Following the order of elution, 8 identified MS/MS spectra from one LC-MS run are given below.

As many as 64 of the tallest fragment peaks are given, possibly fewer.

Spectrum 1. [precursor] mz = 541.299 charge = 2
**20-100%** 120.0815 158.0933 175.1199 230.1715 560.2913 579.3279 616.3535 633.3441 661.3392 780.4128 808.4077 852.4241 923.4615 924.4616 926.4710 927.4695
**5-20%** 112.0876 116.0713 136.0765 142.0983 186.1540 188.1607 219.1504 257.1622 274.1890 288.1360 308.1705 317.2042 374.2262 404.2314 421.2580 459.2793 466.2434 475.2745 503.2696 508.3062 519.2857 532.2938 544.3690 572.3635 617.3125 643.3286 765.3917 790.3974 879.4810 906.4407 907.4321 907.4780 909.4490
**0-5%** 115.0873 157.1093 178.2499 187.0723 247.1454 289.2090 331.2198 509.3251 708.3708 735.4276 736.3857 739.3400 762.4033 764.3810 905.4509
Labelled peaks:
175.1199,y1
274.1890,y2
421.2580,y3
579.3279,y5
708.3708,y6
765.3917,y7
317.2042,b1
374.2262,b2
503.2696,b3
560.2913,b4
661.3392,b5
808.4077,b6
907.4780,b7
157.1093,y1-H2O
158.0933,y1-NH3
257.1622,y2-NH3
404.2314,y3-NH3
643.3286,b5-H2O
790.3974,b6-H2O
289.2090,a1
475.2745,a3
633.3441,a5
780.4128,a6
879.4810,a7
532.2938,parent-H2O 2+
187.0723,internal-GE
219.1504,internal-FV-CO
247.1454,internal-FV
112.0876,R-NH3 immonium
120.0815,F immonium
230.1715,tag ion
Best hit: (+229.16)-SGEGTFVR
Confidence: 99%
Close rivals: -

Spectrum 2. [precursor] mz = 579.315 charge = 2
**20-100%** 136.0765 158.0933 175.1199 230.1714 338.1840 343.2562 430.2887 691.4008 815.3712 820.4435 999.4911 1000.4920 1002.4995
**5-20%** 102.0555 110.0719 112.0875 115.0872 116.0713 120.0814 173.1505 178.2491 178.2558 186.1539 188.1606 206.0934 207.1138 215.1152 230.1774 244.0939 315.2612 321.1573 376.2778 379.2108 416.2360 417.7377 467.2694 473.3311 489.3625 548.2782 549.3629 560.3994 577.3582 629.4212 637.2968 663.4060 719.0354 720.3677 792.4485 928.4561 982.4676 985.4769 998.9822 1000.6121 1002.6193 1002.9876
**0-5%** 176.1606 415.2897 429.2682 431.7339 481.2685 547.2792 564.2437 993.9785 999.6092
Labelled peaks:
175.1199,y1
338.1840,y2
815.3712,y6
343.2562,b1
430.2887,b2
577.3582,b3
691.4008,b4
820.4435,b5
158.0933,y1-NH3
321.1573,y2-NH3
564.2437,y4-NH3
315.2612,a1
549.3629,a3
663.4060,a4
792.4485,a5
102.0555,E immonium
112.0875,R-NH3 immonium
120.0814,F immonium
136.0765,Y immonium
230.1714,tag ion
Best hit: (+229.16)-ISFNEYR
Confidence: 99%
Close rivals: -

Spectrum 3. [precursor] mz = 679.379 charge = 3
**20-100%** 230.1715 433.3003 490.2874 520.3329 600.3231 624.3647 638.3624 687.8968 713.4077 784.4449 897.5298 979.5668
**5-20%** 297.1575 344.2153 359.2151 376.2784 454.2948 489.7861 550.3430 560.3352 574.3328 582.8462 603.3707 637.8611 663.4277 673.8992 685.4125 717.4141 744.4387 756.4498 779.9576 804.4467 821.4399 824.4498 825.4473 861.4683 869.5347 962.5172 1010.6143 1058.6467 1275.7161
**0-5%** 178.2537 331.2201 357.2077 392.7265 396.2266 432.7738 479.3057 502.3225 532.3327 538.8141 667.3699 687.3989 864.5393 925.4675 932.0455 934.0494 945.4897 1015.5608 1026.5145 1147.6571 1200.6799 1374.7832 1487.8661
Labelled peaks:
376.2784,y1
433.3003,y2
520.3329,y3
667.3699,y4
925.4675,y7
1026.5145,y8
359.2151,b1
600.3231,b4
713.4077,b5
784.4449,b6
897.5298,b7
1010.6143,b8
502.3225,y3-H2O
603.3707,y4-CH4SO
717.4141,y5-CH4SO
804.4467,y6-CH4SO
861.4683,y7-CH4SO
962.5172,y8-CH4SO
331.2201,a1
685.4125,a5
756.4498,a6
869.5347,a7
230.1715,tag ion
Best hit: (+229.16)-EPSGIALITGSNM(+15.99)SGK(+229.16)
Confidence: 99%
Close rivals: -

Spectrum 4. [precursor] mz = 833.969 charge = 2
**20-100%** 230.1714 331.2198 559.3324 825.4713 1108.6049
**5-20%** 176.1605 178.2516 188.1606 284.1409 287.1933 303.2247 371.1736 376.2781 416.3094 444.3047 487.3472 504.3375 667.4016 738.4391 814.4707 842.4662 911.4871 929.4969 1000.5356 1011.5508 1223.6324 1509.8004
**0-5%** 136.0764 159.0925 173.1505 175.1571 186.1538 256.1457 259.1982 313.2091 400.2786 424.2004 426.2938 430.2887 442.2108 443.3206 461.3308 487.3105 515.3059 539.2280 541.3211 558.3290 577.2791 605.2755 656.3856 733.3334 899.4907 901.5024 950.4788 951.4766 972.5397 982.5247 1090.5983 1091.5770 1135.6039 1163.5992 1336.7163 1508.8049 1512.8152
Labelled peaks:
376.2781,y1
504.3375,y2
667.4016,y3
738.4391,y4
825.4713,y5
1011.5508,y6
1108.6049,y7
1223.6324,y8
1336.7163,y9
331.2198,b1
444.3047,b2
559.3324,b3
656.3856,b4
842.4662,b5
929.4969,b6
1000.5356,b7
1163.5992,b8
487.3105,y2-NH3
1090.5983,y7-H2O
1091.5770,y7-NH3
426.2938,b2-H2O
541.3211,b3-H2O
911.4871,b6-H2O
982.5247,b7-H2O
303.2247,a1
416.3094,a2
814.4707,a5
901.5024,a6
972.5397,a7
1135.6039,a8
256.1457,internal-PW-CO
284.1409,internal-PW
371.1736,internal-PWS
442.2108,internal-PWSA
605.2755,internal-PWSAY
733.3334,internal-PWSAYQ
136.0764,Y immonium
159.0925,W immonium
230.1714,tag ion
Best hit: (+229.16)-TIDPWSAYQK(+229.16)
Confidence: 99%
Close rivals: -

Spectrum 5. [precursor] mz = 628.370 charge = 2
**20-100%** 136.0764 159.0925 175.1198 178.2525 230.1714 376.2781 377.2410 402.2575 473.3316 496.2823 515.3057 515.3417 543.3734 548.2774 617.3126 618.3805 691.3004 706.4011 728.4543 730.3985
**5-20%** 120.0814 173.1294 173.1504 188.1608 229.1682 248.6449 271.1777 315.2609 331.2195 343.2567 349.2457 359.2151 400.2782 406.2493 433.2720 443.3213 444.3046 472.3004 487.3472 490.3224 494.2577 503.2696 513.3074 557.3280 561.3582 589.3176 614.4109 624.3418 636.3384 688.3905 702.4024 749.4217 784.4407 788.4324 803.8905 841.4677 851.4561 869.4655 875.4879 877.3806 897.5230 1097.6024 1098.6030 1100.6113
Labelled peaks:
175.1198,y1
784.4407,y6
897.5230,y7
359.2151,b1
472.3004,b2
706.4011,b4
869.4655,b5
271.1777,y2-NH3
688.3905,b4-H2O
851.4561,b5-H2O
331.2195,a1
444.3046,a2
841.4677,a5
120.0814,F immonium
136.0764,Y immonium
230.1714,tag ion
Best hit: (+229.16)-EIFSYVLR
Confidence: 90%
Close rivals: -

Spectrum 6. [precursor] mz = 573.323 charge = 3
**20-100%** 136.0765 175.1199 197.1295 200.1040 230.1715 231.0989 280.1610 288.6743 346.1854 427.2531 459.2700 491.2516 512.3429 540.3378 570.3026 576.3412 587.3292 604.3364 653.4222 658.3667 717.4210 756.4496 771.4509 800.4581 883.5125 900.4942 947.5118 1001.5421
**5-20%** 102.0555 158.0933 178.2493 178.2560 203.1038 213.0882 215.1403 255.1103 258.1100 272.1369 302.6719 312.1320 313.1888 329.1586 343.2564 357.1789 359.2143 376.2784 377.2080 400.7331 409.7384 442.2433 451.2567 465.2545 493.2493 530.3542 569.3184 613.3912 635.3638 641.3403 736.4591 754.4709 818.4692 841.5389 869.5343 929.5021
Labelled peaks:
175.1199,y1
346.1854,y3
459.2700,y4
587.3292,y5
658.3667,y6
771.4509,y7
900.4942,y8
1001.5421,y9
377.2080,b1
491.2516,b2
604.3364,b3
717.4210,b4
818.4692,b5
947.5118,b6
158.0933,y1-NH3
272.1369,y2-NH3
329.1586,y3-NH3
442.2433,y4-NH3
570.3026,y5-NH3
641.3403,y6-NH3
427.2531,b2-CH4SO
540.3378,b3-CH4SO
653.4222,b4-CH4SO
754.4709,b5-CH4SO
800.4581,b5-H2O
883.5125,b6-CH4SO
929.5021,b6-H2O
576.3412,a3
197.1295,internal-LT-H2O
200.1040,internal-AQ
203.1038,internal-TE-CO
213.0882,internal-TE-H2O
215.1403,internal-LT
231.0989,internal-TE
313.1888,internal-LAQ
102.0555,E immonium
230.1715,tag ion
Best hit: (+229.16)-M(+15.99)NILTELAQIGNR
Confidence: 99%
Close rivals: -

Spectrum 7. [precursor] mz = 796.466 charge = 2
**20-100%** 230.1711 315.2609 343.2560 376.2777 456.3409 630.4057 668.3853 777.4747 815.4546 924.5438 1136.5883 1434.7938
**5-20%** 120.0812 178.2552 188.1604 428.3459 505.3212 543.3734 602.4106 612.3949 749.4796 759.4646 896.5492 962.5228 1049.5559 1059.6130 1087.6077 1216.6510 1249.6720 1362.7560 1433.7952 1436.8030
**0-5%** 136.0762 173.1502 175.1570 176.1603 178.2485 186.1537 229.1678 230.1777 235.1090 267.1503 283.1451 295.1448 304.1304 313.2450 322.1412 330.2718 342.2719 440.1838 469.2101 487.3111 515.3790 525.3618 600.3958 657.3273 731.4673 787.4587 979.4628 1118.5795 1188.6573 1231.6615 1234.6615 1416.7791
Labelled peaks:
376.2777,y1
505.3212,y2
668.3853,y3
815.4546,y4
962.5228,y5
1049.5559,y6
1136.5883,y7
1249.6720,y8
343.2560,b1
456.3409,b2
543.3734,b3
630.4057,b4
777.4747,b5
924.5438,b6
1087.6077,b7
1216.6510,b8
487.3111,y2-H2O
1118.5795,y7-H2O
1231.6615,y8-H2O
525.3618,b3-H2O
612.3949,b4-H2O
759.4646,b5-H2O
315.2609,a1
428.3459,a2
515.3790,a3
602.4106,a4
749.4796,a5
896.5492,a6
1059.6130,a7
1188.6573,a8
787.4587,parent-H2O 2+
235.1090,internal-SF
267.1503,internal-FF-CO
295.1448,internal-FF
304.1304,internal-SSF-H2O
322.1412,internal-SSF
440.1838,internal-FYE
469.2101,internal-SSFF
120.0812,F immonium
136.0762,Y immonium
230.1711,tag ion
Best hit: (+229.16)-LISSFFYEK(+229.16)
Confidence: 99%
Close rivals: -

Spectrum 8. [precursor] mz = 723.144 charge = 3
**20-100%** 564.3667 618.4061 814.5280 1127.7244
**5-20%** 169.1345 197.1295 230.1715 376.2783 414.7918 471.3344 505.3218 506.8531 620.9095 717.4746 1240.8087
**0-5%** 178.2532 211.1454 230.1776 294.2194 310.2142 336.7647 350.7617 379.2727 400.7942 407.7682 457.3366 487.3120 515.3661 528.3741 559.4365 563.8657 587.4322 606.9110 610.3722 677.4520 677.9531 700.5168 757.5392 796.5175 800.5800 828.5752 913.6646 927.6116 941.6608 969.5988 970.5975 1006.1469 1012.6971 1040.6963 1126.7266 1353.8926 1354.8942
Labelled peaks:
376.2783,y1
505.3218,y2
618.4061,y3
717.4746,y4
814.5280,y5
407.7682,y5 2+
927.6116,y6
1040.6963,y7
587.4322,b1
294.2194,b1 2+
700.5168,b2
350.7617,b2 2+
757.5392,b3
379.2727,b3 2+
828.5752,b4
414.7918,b4 2+
941.6608,b5
471.3344,b5 2+
1012.6971,b6
506.8531,b6 2+
1127.7244,b7
564.3667,b7 2+
1240.8087,b8
620.9095,b8 2+
1353.8926,b9
677.4520,b9 2+
487.3120,y2-H2O
796.5175,y5-H2O
559.4365,a1
800.5800,a4
913.6646,a5
169.1345,internal-PV-CO
197.1295,internal-PV
211.1454,internal-LP
310.2142,internal-LPV
230.1715,tag ion
677.9531,b9 2+ isotope
1354.8942,b9 isotope
Best hit: (+229.16)-K(+229.16)IGAIADILPVLEK(+229.16)
Confidence: 99%
Close rivals: -

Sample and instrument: Taxon: Desulfitobacterium hafniense DCB-2. Sample conditions: strain: DCB-2; material: cells; extract: OFF-Gel peptide fraction; fraction: 07. The protease here was trypsin. Recorded with HCD fragmentation (instrument: Orbitrap Fusion Lumos).